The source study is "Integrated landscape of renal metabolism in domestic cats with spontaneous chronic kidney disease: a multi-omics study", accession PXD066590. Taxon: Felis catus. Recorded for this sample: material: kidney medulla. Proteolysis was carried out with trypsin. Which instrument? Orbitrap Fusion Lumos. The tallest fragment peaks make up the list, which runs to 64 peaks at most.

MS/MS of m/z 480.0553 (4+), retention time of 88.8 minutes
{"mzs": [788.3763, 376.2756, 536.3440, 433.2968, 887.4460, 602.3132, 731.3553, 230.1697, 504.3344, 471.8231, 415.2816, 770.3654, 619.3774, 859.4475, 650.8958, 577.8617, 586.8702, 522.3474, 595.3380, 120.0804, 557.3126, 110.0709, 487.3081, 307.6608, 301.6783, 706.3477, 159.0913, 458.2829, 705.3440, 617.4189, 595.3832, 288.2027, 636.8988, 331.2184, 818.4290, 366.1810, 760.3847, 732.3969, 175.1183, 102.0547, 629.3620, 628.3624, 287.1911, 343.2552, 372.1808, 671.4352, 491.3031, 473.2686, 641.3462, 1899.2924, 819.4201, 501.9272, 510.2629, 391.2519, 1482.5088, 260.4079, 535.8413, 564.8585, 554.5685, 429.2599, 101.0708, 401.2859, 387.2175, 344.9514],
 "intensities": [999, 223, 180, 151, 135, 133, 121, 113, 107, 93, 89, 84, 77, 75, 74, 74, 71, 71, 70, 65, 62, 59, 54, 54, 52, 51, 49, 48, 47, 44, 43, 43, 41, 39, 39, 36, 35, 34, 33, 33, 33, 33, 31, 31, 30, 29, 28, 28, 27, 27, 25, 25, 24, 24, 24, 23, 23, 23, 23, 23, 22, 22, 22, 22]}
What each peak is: 101.0708: imm Q, 102.0547: imm E, 230.1697: tag ion, 343.2552: b1+, 376.2756: y1+, 415.2816: b3++, 471.8231: b4++, 487.3081: y2-NH3+, 504.3344: y2+, 536.3440: b5++, 577.8617: b6-H2O++, 586.8702: b6++, 617.4189: y3+, 650.8958: b7++
Best candidate: [TMT6plex]-LK[TMT6plex]EIETQLQK[TMT6plex]
Confidence: confident
Next best: none
Mods: a TMT 6/10/11-plex tag on the N-terminus, a TMT 6/10/11-plex tag on K2 and a TMT 6/10/11-plex tag on K10 | Matched intensity: 27% | Bond coverage: 8 of 9 | From protein: Cytochrome P450 family 27 subfamily A member 1 (CYP27A1, A0ABI7YWZ8) | Location: 293-302 | Measured neutral mass: 1916.192 Da | Order taken from the database: K2-E3